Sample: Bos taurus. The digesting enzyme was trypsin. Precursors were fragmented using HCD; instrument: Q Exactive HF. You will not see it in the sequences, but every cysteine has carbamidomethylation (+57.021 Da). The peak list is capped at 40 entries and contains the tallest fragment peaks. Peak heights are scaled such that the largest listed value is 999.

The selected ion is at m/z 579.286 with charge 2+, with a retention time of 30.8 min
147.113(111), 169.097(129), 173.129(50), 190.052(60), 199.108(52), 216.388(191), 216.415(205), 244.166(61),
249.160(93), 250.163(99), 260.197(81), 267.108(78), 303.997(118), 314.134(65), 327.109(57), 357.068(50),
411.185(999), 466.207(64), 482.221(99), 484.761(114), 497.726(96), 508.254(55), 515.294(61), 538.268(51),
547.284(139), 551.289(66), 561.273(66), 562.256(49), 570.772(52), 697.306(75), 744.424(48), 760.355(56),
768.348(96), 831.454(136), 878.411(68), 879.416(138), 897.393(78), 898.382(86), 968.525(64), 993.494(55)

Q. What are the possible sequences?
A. [Acetyl]-M[Oxidation]HSLNQEIK - 99%

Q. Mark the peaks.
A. {"y1": 147.11, "b1": 190.05, "y2": 260.20, "b2": 327.11, "y8++": 484.76, "b8-NH3++": 497.73, "p-CH4SO++": 547.28, "p-NH3++": 570.77, "y6": 744.42, "y7": 831.45, "b7": 898.38, "y8": 968.53}

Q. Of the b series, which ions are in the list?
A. b1, b2 and b7.

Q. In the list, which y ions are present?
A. y1, y2, y6, y7 and y8.